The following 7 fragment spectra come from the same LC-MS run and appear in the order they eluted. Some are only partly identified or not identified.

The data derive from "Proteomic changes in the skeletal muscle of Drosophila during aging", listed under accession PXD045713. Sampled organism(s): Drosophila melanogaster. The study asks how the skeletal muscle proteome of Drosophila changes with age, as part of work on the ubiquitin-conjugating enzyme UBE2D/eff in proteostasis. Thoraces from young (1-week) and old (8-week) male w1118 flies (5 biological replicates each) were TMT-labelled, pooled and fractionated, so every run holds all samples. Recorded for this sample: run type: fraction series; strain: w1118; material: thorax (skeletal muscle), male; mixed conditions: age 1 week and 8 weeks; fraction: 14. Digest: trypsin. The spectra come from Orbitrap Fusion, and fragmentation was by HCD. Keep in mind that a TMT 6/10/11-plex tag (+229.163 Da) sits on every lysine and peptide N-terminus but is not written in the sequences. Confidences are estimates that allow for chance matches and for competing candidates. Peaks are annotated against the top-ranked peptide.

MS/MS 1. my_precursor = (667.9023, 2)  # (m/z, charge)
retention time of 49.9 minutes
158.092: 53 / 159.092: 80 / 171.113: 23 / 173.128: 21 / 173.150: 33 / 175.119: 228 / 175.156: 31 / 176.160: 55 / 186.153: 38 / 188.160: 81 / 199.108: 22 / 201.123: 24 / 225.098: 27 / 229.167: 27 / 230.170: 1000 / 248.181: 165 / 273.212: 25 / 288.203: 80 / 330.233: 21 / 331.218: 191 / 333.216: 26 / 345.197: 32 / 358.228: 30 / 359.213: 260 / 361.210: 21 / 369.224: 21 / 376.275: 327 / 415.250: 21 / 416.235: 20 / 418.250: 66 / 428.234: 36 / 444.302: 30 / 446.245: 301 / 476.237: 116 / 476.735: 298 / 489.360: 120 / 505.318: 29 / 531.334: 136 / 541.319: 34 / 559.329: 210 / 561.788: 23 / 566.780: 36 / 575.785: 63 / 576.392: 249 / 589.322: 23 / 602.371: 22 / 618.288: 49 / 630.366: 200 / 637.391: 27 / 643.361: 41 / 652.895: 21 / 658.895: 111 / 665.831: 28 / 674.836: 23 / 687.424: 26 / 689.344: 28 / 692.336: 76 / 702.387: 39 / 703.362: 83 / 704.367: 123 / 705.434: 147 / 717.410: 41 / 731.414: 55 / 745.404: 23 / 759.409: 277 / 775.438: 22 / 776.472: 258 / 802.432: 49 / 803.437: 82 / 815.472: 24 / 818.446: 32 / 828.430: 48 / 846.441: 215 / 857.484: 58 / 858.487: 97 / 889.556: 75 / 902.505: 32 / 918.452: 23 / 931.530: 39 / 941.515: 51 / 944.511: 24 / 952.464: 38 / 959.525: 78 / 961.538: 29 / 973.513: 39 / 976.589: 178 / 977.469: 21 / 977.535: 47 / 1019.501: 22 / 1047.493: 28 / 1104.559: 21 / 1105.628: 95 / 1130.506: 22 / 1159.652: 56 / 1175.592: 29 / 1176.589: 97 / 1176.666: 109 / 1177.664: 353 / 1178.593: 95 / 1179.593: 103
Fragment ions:
| m/z | ion |
|---|---|
| 376.275 | y1 +K |
| 489.360 | y2 +L |
| 576.392 | y3 +S |
| 705.434 | y4 +E |
| 776.472 | y5 +A |
| 889.556 | y6 +I |
| 976.589 | y7 +S |
| 359.213 | b1 +E |
| 446.245 | b2 +S |
| 559.329 | b3 +I |
| 630.366 | b4 +A |
| 759.409 | b5 +E |
| 846.441 | b6 +S |
| 959.525 | b7 +L |
| 687.424 | y4-H2O |
| 428.234 | b2-H2O |
| 541.319 | b3-H2O |
| 828.430 | b6-H2O |
| 941.515 | b7-H2O |
| 331.218 | a1 |
| 418.250 | a2 |
| 531.334 | a3 |
| 602.371 | a4 |
| 731.414 | a5 |
| 818.446 | a6 |
| 931.530 | a7 |
| 658.895 | prec-H2O++ |
| 173.128 | internal-SI-CO |
| 201.123 | internal-SI |
| 230.170 | whole tag |
Best candidate: ESIAESLK (0.35) / ESLAESIK (0.30) / ESIAESIK (0.30)
Precursor neutral mass: 1333.790 Da
Probably mixed in: MDINVVQER, 2+, precursor 666.86. Ions: y1 175.119, b2 476.237, b3 589.322, b4 703.362, b5 802.432, y7 857.484

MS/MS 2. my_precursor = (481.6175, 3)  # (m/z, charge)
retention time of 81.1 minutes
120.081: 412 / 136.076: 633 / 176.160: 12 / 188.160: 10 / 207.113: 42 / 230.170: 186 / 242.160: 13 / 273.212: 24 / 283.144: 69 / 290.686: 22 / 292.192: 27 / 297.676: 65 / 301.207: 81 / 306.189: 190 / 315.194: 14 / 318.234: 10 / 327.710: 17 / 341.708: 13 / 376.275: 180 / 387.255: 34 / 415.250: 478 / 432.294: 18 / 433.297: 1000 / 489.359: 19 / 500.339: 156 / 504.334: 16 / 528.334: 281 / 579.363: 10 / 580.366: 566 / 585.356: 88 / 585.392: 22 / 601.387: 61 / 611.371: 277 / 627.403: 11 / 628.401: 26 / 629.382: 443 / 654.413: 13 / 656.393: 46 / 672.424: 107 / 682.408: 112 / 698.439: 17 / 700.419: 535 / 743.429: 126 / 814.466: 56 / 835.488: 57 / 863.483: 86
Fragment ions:
| m/z | ion |
|---|---|
| 376.275 | y1 +K |
| 433.297 | y2 +G |
| 580.366 | y3 +F |
| 290.686 | y3++ |
| 743.429 | y4 +Y |
| 814.466 | y5 +A |
| 301.207 | b1 +A |
| 415.250 | b2 +N |
| 528.334 | b3 +L |
| 629.382 | b4 +T |
| 700.419 | b5 +A |
| 863.483 | b6 +Y |
| 611.371 | b4-H2O |
| 682.408 | b5-H2O |
| 273.212 | a1 |
| 387.255 | a2 |
| 500.339 | a3 |
| 601.387 | a4 |
| 672.424 | a5 |
| 835.488 | a6 |
| 120.081 | F immonium |
| 136.076 | Y immonium |
| 230.170 | whole tag |
Best candidate: ANLTAYFGK (0.99)
Theoretical neutral mass: 1441.8335 Da
Precursor error: -2.0 ppm
Bond coverage: 8 of 8
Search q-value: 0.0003
Precursor neutral mass: 1441.831 Da
Residues the ladder does not order: none

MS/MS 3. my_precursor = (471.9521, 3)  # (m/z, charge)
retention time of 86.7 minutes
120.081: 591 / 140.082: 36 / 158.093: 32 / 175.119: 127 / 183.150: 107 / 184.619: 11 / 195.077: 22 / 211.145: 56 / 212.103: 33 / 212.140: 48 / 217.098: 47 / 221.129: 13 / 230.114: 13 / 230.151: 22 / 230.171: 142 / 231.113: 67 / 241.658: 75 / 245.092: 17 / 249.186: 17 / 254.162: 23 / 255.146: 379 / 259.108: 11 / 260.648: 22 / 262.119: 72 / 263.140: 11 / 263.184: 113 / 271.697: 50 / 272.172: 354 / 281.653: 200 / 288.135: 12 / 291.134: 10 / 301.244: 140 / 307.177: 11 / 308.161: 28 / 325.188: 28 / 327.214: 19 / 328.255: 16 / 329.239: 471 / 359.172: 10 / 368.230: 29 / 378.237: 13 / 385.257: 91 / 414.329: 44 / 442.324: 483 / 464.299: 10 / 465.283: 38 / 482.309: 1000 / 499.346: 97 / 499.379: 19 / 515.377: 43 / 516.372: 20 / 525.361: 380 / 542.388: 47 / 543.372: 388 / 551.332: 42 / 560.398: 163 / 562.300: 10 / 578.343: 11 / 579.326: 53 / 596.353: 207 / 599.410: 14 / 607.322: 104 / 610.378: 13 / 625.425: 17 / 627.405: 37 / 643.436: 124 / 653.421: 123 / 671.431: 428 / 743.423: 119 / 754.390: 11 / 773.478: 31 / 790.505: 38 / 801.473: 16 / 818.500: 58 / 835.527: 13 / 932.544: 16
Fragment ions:
| m/z | ion |
|---|---|
| 175.119 | y1 +R |
| 272.172 | y2 +P |
| 385.257 | y3 +L |
| 482.309 | y4 +P |
| 241.658 | y4++ |
| 596.353 | y5 +N |
| 743.423 | y6 +F |
| 329.239 | b1 +V |
| 442.324 | b2 +L |
| 543.372 | b3 +T |
| 671.431 | b4 +Q |
| 818.500 | b5 +F |
| 932.544 | b6 +N |
| 158.093 | y1-NH3 |
| 254.162 | y2-H2O |
| 255.146 | y2-NH3 |
| 368.230 | y3-NH3 |
| 184.619 | y3-NH3++ |
| 464.299 | y4-H2O |
| 465.283 | y4-NH3 |
| 579.326 | y5-NH3 |
| 525.361 | b3-H2O |
| 653.421 | b4-H2O |
| 801.473 | b5-NH3 |
| 301.244 | a1 |
| 414.329 | a2 |
| 515.377 | a3 |
| 643.436 | a4 |
| 790.505 | a5 |
| 183.150 | internal-PL-CO |
| 211.145 | internal-PL |
| 212.103 | internal-NP |
| 230.114 | internal-TQ |
| 262.119 | internal-FN |
| 325.188 | internal-NPL |
| 359.172 | internal-FNP |
| 120.081 | F immonium |
| 230.171 | whole tag |
Best candidate: VLTQFNPLPR (0.99)
Theoretical neutral mass: 1412.8343 Da
Precursor error: +0.1 ppm
Bond coverage: 9 of 9
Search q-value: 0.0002
Precursor neutral mass: 1412.834 Da
Residues the ladder does not order: none

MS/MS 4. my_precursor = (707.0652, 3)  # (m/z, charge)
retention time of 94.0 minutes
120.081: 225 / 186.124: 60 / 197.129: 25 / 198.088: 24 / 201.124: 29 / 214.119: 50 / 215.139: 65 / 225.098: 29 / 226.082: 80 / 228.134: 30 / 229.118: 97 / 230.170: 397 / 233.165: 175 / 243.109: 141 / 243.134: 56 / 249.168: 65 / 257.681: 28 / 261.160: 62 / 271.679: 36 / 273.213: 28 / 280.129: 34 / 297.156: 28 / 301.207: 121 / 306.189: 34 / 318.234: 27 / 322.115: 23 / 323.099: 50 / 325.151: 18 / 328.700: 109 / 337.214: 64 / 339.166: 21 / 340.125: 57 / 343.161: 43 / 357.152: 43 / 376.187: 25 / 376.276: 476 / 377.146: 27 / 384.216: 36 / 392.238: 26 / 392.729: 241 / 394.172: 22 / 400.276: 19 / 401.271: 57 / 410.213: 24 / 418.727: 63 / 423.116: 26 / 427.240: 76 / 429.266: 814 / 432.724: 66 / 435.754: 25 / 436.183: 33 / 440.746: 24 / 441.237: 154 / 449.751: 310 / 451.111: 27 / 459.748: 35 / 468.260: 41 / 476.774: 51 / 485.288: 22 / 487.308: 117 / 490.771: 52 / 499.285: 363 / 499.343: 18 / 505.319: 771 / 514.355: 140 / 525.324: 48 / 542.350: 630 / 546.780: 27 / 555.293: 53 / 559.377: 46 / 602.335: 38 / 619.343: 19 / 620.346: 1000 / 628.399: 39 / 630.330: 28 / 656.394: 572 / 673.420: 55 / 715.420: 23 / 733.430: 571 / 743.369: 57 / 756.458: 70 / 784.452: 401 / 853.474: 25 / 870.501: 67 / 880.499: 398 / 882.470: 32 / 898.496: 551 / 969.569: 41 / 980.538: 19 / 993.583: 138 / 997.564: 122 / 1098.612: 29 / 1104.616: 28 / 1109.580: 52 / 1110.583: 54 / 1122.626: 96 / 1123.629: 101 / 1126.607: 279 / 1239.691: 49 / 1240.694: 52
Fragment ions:
| m/z | ion |
|---|---|
| 376.276 | y1 +K |
| 505.319 | y2 +E |
| 620.346 | y3 +D |
| 733.430 | y4 +I |
| 880.499 | y5 +F |
| 993.583 | y6 +L |
| 1122.626 | y7 +E |
| 301.207 | b1 +A |
| 429.266 | b2 +Q |
| 542.350 | b3 +I |
| 656.394 | b4 +N |
| 784.452 | b5 +Q |
| 898.496 | b6 +N |
| 997.564 | b7 +V |
| 1126.607 | b8 +E |
| 1239.691 | b9 +L |
| 487.308 | y2-H2O |
| 602.335 | y3-H2O |
| 715.420 | y4-H2O |
| 1104.616 | y7-H2O |
| 525.324 | b3-NH3 |
| 980.538 | b7-NH3 |
| 1109.580 | b8-NH3 |
| 273.213 | a1 |
| 401.271 | a2 |
| 514.355 | a3 |
| 628.399 | a4 |
| 756.458 | a5 |
| 870.501 | a6 |
| 969.569 | a7 |
| 1098.612 | a8 |
| 186.124 | internal-NV-CO |
| 201.124 | internal-VE-CO |
| 214.119 | internal-NV |
| 215.139 | internal-EL-CO |
| 228.134 | internal-IN |
| 229.118 | internal-VE |
| 233.165 | internal-LF-CO |
| 243.109 | internal-NQ |
| 243.134 | internal-EL |
| 261.160 | internal-LF |
| 325.151 | internal-NVE-H2O |
| 343.161 | internal-NVE |
| 357.152 | internal-NQN |
| 376.187 | internal-FID |
| 120.081 | F immonium |
| 230.170 | whole tag |
| 1110.583 | b8-NH3 isotope |
| 1123.629 | y7 isotope |
| 1240.694 | b9 isotope |
Best candidate: AQINQNVELFIDEK (0.99)
Theoretical neutral mass: 2118.1727 Da
Precursor error: +0.5 ppm
Bond coverage: 13 of 13
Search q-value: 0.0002
Precursor neutral mass: 2118.174 Da
Residues the ladder does not order: none

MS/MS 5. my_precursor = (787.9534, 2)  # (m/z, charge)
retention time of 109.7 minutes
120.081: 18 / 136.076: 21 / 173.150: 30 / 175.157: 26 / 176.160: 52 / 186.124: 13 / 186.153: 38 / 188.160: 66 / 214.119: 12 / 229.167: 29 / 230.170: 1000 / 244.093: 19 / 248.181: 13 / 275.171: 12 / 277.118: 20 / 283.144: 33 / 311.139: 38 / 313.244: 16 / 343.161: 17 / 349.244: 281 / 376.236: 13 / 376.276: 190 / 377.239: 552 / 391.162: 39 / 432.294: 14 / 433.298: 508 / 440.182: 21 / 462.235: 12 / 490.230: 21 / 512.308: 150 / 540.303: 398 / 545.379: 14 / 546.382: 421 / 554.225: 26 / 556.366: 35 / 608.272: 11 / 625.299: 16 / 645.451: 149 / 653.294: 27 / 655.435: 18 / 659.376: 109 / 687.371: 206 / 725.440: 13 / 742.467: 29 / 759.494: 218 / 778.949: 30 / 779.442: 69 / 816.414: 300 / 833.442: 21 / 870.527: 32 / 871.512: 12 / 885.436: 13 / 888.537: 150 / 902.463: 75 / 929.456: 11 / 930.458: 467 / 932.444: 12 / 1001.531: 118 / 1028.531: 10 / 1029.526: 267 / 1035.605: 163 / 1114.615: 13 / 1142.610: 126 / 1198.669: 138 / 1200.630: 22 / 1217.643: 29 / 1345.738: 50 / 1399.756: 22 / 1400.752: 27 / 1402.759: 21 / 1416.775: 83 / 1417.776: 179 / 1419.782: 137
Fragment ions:
| m/z | ion |
|---|---|
| 376.276 | y1 +K |
| 433.298 | y2 +G |
| 546.382 | y3 +L |
| 645.451 | y4 +V |
| 759.494 | y5 +N |
| 888.537 | y6 +E |
| 1035.605 | y7 +F |
| 1198.669 | y8 +Y |
| 377.239 | b1 +F |
| 540.303 | b2 +Y |
| 687.371 | b3 +F |
| 816.414 | b4 +E |
| 930.458 | b5 +N |
| 1029.526 | b6 +V |
| 1142.610 | b7 +L |
| 742.467 | y5-NH3 |
| 870.527 | y6-H2O |
| 871.512 | y6-NH3 |
| 349.244 | a1 |
| 512.308 | a2 |
| 659.376 | a3 |
| 902.463 | a5 |
| 1001.531 | a6 |
| 1114.615 | a7 |
| 778.949 | prec-H2O++ |
| 779.442 | prec-NH3++ |
| 186.124 | internal-NV-CO |
| 214.119 | internal-NV |
| 244.093 | internal-EN |
| 277.118 | internal-FE |
| 283.144 | internal-YF-CO |
| 311.139 | internal-YF |
| 343.161 | internal-ENV |
| 391.162 | internal-FEN |
| 440.182 | internal-YFE |
| 490.230 | internal-FENV |
| 554.225 | internal-YFEN |
| 120.081 | F immonium |
| 136.076 | Y immonium |
| 230.170 | whole tag |
Best candidate: FYFENVLGK (0.99)
Theoretical neutral mass: 1573.8910 Da
Precursor error: +0.8 ppm
Bond coverage: 8 of 8
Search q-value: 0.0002
Precursor neutral mass: 1573.892 Da
Residues the ladder does not order: none

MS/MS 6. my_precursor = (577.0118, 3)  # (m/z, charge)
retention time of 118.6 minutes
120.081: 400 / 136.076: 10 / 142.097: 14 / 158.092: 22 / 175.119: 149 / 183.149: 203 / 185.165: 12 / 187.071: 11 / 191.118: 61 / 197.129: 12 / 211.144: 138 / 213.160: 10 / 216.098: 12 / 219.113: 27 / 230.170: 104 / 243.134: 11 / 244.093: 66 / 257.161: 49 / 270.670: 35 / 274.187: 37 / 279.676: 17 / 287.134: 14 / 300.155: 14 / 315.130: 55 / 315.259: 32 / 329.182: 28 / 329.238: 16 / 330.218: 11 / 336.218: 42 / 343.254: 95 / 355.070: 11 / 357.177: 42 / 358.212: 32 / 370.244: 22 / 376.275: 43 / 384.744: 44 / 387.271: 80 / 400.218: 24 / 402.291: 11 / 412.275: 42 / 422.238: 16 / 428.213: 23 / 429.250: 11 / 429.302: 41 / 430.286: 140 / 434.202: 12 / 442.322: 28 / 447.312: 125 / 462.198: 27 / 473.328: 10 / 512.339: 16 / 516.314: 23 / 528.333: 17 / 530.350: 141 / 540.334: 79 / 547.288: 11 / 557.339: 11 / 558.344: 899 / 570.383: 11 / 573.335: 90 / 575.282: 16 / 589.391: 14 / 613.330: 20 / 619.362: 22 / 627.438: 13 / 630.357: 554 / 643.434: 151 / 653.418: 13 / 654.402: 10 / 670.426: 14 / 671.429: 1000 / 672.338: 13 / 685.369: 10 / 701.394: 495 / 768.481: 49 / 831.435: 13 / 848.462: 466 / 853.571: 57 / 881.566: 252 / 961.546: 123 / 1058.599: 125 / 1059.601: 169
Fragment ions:
| m/z | ion |
|---|---|
| 175.119 | y1 +R |
| 274.187 | y2 +V |
| 387.271 | y3 +I |
| 516.314 | y4 +E |
| 573.335 | y5 +G |
| 630.357 | y6 +G |
| 701.394 | y7 +A |
| 848.462 | y8 +F |
| 961.546 | y9 +L |
| 1058.599 | y10 +P |
| 343.254 | b1 +L |
| 430.286 | b2 +S |
| 558.344 | b3 +Q |
| 671.429 | b4 +L |
| 768.481 | b5 +P |
| 881.566 | b6 +L |
| 158.092 | y1-NH3 |
| 257.161 | y2-NH3 |
| 370.244 | y3-NH3 |
| 613.330 | y6-NH3 |
| 831.435 | y8-NH3 |
| 412.275 | b2-H2O |
| 540.334 | b3-H2O |
| 653.418 | b4-H2O |
| 654.402 | b4-NH3 |
| 315.259 | a1 |
| 402.291 | a2 |
| 530.350 | a3 |
| 643.434 | a4 |
| 853.571 | a6 |
| 183.149 | internal-LP-CO |
| 185.165 | internal-IV-CO |
| 187.071 | internal-GE |
| 191.118 | internal-FA-CO |
| 211.144 | internal-LP |
| 213.160 | internal-IV |
| 216.098 | internal-SQ |
| 219.113 | internal-FA |
| 243.134 | internal-EI |
| 244.093 | internal-GGE |
| 300.155 | internal-GEI |
| 315.130 | internal-AGGE |
| 329.182 | internal-SQL |
| 357.177 | internal-GGEI |
| 358.212 | internal-PLF |
| 429.250 | internal-PLFA |
| 120.081 | F immonium |
| 230.170 | whole tag |
Best candidate: LSQLPLFAGGEIVR (0.99)
Theoretical neutral mass: 1728.0137 Da
Precursor error: -0.1 ppm
Bond coverage: 13 of 13
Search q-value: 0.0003
Precursor neutral mass: 1728.014 Da
Residues the ladder does not order: none

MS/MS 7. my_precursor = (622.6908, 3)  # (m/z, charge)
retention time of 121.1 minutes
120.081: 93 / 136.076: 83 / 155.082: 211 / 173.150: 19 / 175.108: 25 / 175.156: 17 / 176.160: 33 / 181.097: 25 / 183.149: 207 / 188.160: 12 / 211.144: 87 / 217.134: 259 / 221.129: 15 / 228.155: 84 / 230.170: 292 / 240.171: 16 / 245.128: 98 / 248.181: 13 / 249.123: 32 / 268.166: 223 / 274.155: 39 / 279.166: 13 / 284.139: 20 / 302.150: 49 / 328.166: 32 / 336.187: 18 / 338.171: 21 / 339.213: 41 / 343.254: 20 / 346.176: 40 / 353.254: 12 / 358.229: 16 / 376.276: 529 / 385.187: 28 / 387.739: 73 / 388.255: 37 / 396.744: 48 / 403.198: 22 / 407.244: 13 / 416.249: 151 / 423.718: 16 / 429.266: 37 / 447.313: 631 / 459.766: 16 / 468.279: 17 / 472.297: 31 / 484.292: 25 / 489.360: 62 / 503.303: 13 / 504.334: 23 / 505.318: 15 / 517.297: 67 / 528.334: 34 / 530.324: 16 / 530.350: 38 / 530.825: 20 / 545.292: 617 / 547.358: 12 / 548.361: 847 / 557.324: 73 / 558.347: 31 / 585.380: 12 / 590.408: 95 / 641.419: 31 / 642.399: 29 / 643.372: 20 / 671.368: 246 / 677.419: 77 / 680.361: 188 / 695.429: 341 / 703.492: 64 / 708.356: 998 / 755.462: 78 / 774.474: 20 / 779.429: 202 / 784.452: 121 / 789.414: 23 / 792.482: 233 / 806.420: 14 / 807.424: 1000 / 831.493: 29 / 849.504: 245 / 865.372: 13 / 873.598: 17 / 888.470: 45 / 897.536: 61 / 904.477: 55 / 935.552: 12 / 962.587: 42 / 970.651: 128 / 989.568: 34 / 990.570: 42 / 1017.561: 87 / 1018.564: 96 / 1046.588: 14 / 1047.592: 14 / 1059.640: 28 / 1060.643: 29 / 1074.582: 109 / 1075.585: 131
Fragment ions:
| m/z | ion |
|---|---|
| 376.276 | y1 +K |
| 447.313 | y2 +A |
| 548.361 | y3 +T |
| 695.429 | y4 +F |
| 792.482 | y5 +P |
| 396.744 | y5++ |
| 849.504 | y6 +G |
| 962.587 | y7 +L |
| 1059.640 | y8 +P |
| 530.324 | y8++ |
| 416.249 | b1 +W |
| 545.292 | b2 +E |
| 708.356 | b3 +Y |
| 807.424 | b4 +V |
| 904.477 | b5 +P |
| 1017.561 | b6 +L |
| 1074.582 | b7 +G |
| 530.350 | y3-H2O |
| 677.419 | y4-H2O |
| 339.213 | y4-H2O++ |
| 774.474 | y5-H2O |
| 387.739 | y5-H2O++ |
| 831.493 | y6-H2O |
| 789.414 | b4-H2O |
| 388.255 | a1 |
| 517.297 | a2 |
| 680.361 | a3 |
| 779.429 | a4 |
| 989.568 | a6 |
| 1046.588 | a7 |
| 155.082 | internal-GP |
| 183.149 | internal-PL-CO |
| 211.144 | internal-PL |
| 217.134 | internal-PF-CO |
| 221.129 | internal-FT-CO |
| 245.128 | internal-PF |
| 249.123 | internal-FT |
| 268.166 | internal-PLG |
| 302.150 | internal-GPF |
| 328.166 | internal-PFT-H2O |
| 346.176 | internal-PFT |
| 403.198 | internal-GPFT |
| 120.081 | F immonium |
| 136.076 | Y immonium |
| 230.170 | whole tag |
| 530.825 | y8++ isotope |
| 990.570 | a6 isotope |
| 1018.564 | b6 isotope |
| 1047.592 | a7 isotope |
| 1060.643 | y8 isotope |
| 1075.585 | b7 isotope |
Best candidate: WEYVPLGPFTAK (0.99)
Theoretical neutral mass: 1865.0493 Da
Precursor error: +0.7 ppm
Bond coverage: 11 of 11
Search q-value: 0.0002
Precursor neutral mass: 1865.051 Da
Residues the ladder does not order: none